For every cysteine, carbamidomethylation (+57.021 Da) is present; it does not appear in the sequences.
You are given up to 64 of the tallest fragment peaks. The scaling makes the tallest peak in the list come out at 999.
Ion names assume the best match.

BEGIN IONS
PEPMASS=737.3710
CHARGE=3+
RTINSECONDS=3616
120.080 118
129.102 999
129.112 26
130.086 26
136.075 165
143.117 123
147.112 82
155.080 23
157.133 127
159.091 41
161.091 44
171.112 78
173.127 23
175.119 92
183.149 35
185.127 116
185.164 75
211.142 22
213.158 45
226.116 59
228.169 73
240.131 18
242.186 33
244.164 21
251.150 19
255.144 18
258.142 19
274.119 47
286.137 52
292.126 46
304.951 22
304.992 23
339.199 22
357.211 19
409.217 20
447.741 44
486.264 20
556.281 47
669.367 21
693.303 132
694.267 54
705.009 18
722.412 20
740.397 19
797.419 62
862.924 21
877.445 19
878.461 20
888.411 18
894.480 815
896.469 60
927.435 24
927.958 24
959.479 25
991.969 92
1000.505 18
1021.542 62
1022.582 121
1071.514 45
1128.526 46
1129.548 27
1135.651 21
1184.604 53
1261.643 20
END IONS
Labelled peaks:
175.12 y1
409.22 y3
556.28 y4
669.37 y5
740.40 y6
797.42 y7
894.48 y8
447.74 y8^2
1022.58 y9
1135.65 y10
862.92 y16^2
927.44 y17^2
991.97 y18^2
228.17 b2
357.21 b3
877.45 y8-17
211.14 b2-17
339.20 b3-18
226.12 internal PGA
486.26 internal PGALF
120.08 F immonium
129.11 R immonium
Likeliest peptide: VKEEDDSANSLKPGALFFSR - 99%
Modifications: none; Chemical formula: C97H152N26O33; Precursor error: -4.7 ppm; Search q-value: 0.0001

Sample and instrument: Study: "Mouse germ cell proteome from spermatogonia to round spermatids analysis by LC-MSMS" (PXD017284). Sample: Mus musculus. Experimental condition: material: male germ cells; fraction: fraction 3. The digestion used trypsin. Setup: Q Exactive HF, HCD.